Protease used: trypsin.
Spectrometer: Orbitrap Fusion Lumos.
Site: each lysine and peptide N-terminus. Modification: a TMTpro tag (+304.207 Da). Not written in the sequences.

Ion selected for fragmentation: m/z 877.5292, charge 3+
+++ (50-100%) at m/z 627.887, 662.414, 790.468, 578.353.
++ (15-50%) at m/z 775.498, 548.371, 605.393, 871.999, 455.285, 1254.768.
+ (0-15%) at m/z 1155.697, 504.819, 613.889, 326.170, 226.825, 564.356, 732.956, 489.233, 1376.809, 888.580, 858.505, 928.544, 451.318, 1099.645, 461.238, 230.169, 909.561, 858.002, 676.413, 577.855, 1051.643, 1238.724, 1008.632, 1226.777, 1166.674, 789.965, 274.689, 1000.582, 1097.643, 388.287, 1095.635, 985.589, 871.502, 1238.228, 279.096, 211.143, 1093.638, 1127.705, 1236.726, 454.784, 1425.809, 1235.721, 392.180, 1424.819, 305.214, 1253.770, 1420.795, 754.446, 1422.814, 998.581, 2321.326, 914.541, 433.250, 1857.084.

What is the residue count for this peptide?
Length: 16 residues.

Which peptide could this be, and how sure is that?
GKDVFVPIDYIIGGPK
Match confidence: 0.99

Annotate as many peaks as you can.
211.143,PI internal
274.689,y2²⁺
279.096,DY internal
305.214,cleaved tag
326.170,PID internal
392.180,IDY internal
451.318,y1
455.285,b3²⁺
461.238,DVFV internal
489.233,PIDY internal
504.819,b4²⁺
548.371,y2
578.353,b5²⁺
605.393,y3
627.887,b6²⁺
662.414,y4
676.413,b7²⁺
732.956,b8²⁺
775.498,y5
790.468,b9²⁺
871.999,b10²⁺
888.580,y6
909.561,b3
928.544,b11²⁺
1008.632,b4
1051.643,y7
1127.705,a5
1155.697,b5
1166.674,y8
1226.777,a6
1254.768,b6
1376.809,y10

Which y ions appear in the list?
y1, y2, y3, y4, y5, y6, y7, y8 and y10.